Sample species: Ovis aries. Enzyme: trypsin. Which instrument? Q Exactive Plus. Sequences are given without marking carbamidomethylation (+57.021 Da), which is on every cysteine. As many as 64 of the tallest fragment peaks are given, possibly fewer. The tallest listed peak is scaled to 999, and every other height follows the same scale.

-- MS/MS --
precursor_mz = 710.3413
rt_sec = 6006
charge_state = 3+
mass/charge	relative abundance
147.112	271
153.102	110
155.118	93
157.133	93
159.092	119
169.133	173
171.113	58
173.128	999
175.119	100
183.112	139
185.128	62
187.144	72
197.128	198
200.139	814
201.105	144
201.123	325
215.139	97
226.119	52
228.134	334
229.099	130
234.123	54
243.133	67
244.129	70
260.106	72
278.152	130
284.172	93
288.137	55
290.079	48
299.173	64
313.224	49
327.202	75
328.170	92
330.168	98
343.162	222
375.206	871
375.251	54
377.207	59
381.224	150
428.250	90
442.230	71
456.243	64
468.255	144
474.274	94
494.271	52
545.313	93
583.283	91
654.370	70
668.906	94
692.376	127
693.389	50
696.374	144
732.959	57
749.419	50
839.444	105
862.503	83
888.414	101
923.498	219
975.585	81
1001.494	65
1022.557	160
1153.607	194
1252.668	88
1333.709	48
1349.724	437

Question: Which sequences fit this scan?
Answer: SLEWDKELCEFFAVPMK
Match confidence: firm, 99%

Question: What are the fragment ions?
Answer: a2 173.128, y3 375.206, b2 201.123, y1 147.112, b2-18 183.112, y2 278.152, y6 692.376, W immonium 159.092, y7 839.444, b7 888.414, b3 330.168, y4 474.274, y5 545.313, int VPM 328.170, b8 1001.494